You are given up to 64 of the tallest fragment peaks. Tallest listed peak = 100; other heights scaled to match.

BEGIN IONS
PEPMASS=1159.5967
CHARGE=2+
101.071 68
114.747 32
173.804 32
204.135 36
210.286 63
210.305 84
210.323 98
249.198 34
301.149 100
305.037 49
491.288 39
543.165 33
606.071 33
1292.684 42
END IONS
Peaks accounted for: 101.071 imm(Q), 204.135 y2, 301.149 b3, 491.288 y5, 1292.684 y13
Peptide: TAQLADGAAQVTSGIQSLDSSLGK
Probability correct: 60%
Other possibilities: other 40%
Precursor neutral mass: 2317.179 Da

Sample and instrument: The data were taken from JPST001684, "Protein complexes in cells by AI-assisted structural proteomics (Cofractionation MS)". Species: Bacillus subtilis subsp. subtilis str. 168. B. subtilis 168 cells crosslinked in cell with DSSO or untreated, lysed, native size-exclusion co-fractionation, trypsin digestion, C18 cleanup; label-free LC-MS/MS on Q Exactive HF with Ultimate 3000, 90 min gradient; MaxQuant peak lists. Sample details: strain: 168. Digest: trypsin.